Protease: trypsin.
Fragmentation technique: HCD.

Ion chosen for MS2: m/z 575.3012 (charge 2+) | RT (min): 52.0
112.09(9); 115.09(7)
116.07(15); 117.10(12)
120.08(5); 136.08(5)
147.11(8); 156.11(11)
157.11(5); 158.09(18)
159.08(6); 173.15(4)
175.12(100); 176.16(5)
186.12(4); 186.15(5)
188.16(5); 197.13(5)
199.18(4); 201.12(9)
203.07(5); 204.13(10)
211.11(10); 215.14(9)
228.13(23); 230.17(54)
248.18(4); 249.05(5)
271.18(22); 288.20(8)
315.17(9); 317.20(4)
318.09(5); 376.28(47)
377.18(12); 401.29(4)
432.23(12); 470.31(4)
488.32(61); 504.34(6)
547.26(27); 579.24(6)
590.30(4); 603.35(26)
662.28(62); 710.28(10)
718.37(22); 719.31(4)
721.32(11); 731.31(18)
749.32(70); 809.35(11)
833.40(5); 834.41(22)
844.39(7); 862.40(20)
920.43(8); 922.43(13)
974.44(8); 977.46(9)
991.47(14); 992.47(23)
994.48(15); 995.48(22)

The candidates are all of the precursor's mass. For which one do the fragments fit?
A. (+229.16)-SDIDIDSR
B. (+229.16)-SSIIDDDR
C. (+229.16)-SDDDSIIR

Candidate C. Matched b and y ions: 6 for A, 3 for B and 13 for C.

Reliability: confident, 99%
Ions assigned:
| m/z | ion |
|---|---|
| 112.09 | immonium R-NH3 |
| 157.11 | y1-H2O |
| 158.09 | y1-NH3 |
| 175.12 | y1 |
| 201.12 | SI internal |
| 203.07 | DS internal |
| 230.17 | tag ion |
| 271.18 | y2-NH3 |
| 288.20 | y2 |
| 317.20 | b1 |
| 318.09 | DDS internal |
| 401.29 | y3 |
| 432.23 | b2 |
| 470.31 | y4-H2O |
| 488.32 | y4 |
| 547.26 | b3 |
| 603.35 | y5 |
| 662.28 | b4 |
| 718.37 | y6 |
| 721.32 | a5 |
| 731.31 | b5-H2O |
| 749.32 | b5 |
| 833.40 | y7 |
| 834.41 | a6 |
| 844.39 | b6-H2O |
| 862.40 | b6 |